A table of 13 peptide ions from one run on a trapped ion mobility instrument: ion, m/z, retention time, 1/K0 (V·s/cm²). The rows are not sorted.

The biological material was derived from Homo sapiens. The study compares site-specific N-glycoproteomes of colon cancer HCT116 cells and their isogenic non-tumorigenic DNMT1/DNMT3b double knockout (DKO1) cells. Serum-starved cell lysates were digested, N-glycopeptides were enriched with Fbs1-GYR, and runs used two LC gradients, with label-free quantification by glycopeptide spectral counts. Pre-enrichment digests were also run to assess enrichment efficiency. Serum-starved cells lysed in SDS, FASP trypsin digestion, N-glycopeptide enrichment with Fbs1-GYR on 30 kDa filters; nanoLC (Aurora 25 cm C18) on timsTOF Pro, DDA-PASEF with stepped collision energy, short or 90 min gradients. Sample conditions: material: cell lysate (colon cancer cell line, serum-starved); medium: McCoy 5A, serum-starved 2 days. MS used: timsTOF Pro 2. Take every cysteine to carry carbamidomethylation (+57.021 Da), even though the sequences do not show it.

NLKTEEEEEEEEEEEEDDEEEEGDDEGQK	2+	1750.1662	34.2	1.416
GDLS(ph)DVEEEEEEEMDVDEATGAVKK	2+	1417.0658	68.6	1.304
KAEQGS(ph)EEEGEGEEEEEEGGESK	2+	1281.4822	14.9	1.184
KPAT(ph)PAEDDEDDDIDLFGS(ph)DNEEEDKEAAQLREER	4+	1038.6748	61.1	0.922
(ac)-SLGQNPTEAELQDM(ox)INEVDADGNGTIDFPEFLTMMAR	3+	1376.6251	96.7	1.197
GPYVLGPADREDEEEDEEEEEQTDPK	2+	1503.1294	41.6	1.346
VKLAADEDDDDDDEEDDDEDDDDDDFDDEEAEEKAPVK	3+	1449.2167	47.6	1.152
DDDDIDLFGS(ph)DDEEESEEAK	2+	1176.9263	70.5	1.214
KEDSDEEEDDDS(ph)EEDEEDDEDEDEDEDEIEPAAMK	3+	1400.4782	50.3	1.096
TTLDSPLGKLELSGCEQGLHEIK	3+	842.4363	63.6	1.094
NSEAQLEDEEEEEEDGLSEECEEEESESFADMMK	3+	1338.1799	78.4	1.125
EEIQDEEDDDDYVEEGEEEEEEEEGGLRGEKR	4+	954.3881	52.3	1.024
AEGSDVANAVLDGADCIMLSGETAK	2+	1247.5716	85.7	1.331